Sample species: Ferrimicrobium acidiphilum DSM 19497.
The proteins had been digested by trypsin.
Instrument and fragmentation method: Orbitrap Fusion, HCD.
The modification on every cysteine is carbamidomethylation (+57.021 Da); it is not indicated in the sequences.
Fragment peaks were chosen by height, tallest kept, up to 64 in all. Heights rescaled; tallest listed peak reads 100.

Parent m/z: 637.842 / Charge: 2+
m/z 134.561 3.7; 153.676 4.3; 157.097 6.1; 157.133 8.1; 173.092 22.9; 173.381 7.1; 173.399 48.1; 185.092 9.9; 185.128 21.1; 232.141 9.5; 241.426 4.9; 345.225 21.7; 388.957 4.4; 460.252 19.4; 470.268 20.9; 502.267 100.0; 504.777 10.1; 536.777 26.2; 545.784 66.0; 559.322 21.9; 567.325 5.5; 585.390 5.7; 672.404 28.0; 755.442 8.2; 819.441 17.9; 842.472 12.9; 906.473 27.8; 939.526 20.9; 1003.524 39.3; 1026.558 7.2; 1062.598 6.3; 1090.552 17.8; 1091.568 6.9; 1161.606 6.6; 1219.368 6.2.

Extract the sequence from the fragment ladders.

Precursor m/z = 637.842, charge = 2+, neutral mass = 1273.669 Da.

y series read C-terminus first; origin at water plus a proton (19.018):
y2 232.141: +213.123 = possibly G + R, or N + V (order not shown)
y3 345.225: +113.084 = L/I
y4 460.252: +115.027 = D
y5 559.322: +99.070 = V
y6 672.404: +113.082 = L/I
y7 819.441: +147.037 = M(+15.99)
y8 906.473: +87.032 = S
y9 1003.524: +97.051 = P
y10 1090.552: +87.028 = S
y11 1161.606: +71.054 = A
From: last y ion; to: whole peptide (MH+); difference: 113.07 = L/I

That gives LASPSM(+15.99)LVDL{213.123}; these steps do not settle the rest. Read L as L or I.

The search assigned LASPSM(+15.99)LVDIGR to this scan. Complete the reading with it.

The gap of 213.123 is GR, calculated 213.123.
Its calculated mass is 1273.670 Da, and the precursor gives 1273.669.

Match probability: 99%
Annotated peaks: 157.10 SP-CO internal, 157.13 a2, 185.09 SP internal, 185.13 b2, 232.14 y2, 345.23 y3, 460.25 y4, 470.27 y9-CH4SO²⁺, 502.27 y9²⁺, 536.78 y10-H2O²⁺, 545.78 y10²⁺, 559.32 y5, 672.40 y6, 755.44 y7-CH4SO, 819.44 y7, 842.47 y8-CH4SO, 906.47 y8, 939.53 y9-CH4SO, 1003.52 y9, 1026.56 y10-CH4SO, 1090.55 y10, 1161.61 y11